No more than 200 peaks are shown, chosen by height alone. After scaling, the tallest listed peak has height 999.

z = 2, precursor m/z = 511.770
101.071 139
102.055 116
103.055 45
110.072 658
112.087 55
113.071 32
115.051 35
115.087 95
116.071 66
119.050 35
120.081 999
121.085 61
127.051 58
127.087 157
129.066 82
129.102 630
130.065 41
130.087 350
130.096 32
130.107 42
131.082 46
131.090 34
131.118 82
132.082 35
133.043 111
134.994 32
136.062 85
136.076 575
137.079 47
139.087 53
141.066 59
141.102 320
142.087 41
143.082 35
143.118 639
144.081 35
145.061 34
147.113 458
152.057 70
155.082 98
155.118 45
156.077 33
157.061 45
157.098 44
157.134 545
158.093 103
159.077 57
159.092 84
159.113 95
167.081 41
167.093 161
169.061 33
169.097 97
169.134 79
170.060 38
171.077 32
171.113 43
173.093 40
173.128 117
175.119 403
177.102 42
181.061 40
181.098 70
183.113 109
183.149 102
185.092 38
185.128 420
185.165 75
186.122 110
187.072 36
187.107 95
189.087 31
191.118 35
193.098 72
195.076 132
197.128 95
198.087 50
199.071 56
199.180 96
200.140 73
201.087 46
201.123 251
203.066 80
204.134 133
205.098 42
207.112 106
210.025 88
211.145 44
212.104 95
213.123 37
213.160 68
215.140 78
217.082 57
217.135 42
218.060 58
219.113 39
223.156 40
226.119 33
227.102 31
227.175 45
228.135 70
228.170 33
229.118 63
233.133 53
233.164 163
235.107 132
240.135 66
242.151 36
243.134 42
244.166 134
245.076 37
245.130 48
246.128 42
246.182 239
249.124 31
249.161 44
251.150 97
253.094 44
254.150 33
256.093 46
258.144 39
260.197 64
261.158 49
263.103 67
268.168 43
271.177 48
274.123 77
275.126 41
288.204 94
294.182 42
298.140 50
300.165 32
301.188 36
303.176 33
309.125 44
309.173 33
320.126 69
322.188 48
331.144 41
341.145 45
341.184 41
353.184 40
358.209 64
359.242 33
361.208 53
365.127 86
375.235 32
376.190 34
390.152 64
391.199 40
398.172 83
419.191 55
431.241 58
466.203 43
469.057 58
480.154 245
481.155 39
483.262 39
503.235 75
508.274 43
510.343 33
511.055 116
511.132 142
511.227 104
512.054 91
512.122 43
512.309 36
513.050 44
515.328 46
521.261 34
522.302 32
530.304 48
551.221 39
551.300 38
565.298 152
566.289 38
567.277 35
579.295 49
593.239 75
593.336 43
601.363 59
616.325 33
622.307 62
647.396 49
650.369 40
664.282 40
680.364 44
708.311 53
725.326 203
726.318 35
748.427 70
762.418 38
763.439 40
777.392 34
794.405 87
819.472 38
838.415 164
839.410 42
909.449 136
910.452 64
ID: IALC(cam)GFDVK [99%]
PTMs: carbamidomethylation on C4 | Chemical formula: C46H75N11O13S | Theoretical neutral mass: 1021.5267 Da | Bond coverage: 8 of 8 | Measured neutral mass: 1021.525 Da
Peak assignments: 120.081 (F immonium); 121.085 (F immonium isotope); 129.102 (y1-H2O); 130.087 (y1-NH3); 133.043 (C(cam) immonium); 147.113 (y1); 157.134 (a2); 185.128 (b2); 228.170 (y2-H2O); 246.128 (y4-NH3²⁺); 246.182 (y2); 320.126 (int. GFD); 331.144 (int. LC(cam)G); 361.208 (y3); 365.127 (int. C(cam)GF); 419.191 (int. GFDV); 480.154 (int. C(cam)GFD); 481.155 (int. C(cam)GFD isotope); 508.274 (y4); 565.298 (y5); 725.326 (y6); 838.415 (y7); 909.449 (y8); 910.452 (y8 isotope)

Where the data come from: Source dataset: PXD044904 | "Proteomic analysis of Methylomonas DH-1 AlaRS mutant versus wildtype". The sample under study is from Methylomonas sp. Cell lysate proteins (100 µg) in TEAB reduced with DTT, alkylated with IAA, trypsin-digested, desalted on Oasis HLB; nanoLC on PepMap C18 50 cm, 130 min gradient; Q Exactive Plus positive mode, data-dependent top 12. The sample: strain: DH-1; material: cells; medium: nitrate mineral salts medium with 20% methane. The enzyme used for digestion was trypsin. The instrument was Q Exactive Plus, and the fragmentation method was HCD.